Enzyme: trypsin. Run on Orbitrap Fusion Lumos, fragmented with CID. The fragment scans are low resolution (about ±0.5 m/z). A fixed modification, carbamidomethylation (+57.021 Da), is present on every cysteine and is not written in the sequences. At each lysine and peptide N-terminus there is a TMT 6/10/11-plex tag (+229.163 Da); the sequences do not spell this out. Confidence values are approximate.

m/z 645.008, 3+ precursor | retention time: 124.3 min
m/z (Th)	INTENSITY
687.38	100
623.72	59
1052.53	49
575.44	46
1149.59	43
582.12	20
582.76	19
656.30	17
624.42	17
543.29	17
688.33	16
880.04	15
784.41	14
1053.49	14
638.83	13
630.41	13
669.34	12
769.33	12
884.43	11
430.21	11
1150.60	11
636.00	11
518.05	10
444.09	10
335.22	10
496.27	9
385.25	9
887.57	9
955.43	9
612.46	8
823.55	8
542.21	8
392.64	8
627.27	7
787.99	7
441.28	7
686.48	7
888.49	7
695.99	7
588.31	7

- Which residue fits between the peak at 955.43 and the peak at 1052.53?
  Delta = 97.10; match: proline (P) (residue mass 97.05).

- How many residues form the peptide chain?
  It contains 16 residues.

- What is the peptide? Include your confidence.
  - EAISGPPPADLCHALR (99%)

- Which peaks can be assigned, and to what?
  b(5) (687.38), y(11)(2+) (623.72), y(9) (1052.53), y(10)(2+) (575.44), y(10) (1149.59), b(10)(2+) (582.76), y(5) (656.30), b(3) (543.29), b(5) 13C (688.33), b(15)(2+) (880.04), b(6) (784.41), y(9) 13C (1053.49), b(4) or b(11)-H2O(2+) (630.41), b(5)-H2O (669.34), y(6) (769.33), y(7) (884.43), b(2) (430.21), y(10) 13C (1150.60), y(4) (496.27), y(6)(2+) (385.25), y(8) (955.43), b(14)(2+) (823.55), b(6)(2+) (392.64), b(7)(2+) (441.28), y(13)(2+) (695.99)